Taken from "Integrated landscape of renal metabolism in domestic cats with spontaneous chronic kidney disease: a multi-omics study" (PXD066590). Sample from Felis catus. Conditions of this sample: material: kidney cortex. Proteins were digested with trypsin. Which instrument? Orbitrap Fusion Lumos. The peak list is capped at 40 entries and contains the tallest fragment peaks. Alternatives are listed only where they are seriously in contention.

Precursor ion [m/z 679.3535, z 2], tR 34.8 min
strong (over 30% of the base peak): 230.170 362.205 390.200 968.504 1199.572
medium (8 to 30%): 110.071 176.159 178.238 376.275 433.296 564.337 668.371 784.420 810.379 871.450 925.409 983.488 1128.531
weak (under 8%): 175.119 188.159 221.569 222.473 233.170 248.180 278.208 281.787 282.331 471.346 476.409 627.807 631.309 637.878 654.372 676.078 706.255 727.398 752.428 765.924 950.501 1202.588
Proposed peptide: (tmt)-C(cam)PSGYMGK(tmt)
How sure: firm, 99%
Modified residues: a TMT 6/10/11-plex tag on the N-terminus, carbamidomethylation on C1 and a TMT 6/10/11-plex tag on K8
Elemental formula: C53[13C]8H98N12[15N]2O16S2
Mass error: -0.8 ppm
Intensity explained: 57%
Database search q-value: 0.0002
Organism: Felis catus
Neutral mass: 1356.692 Da
Peak annotations:
intact tag 230.170
a1 362.205
y1 376.275
b1 390.200
y2 433.296
y3 564.337
b4 631.309
y4 727.398
y5 784.420
y6 871.450
b6 925.409
y7-H2O 950.501
y7 968.504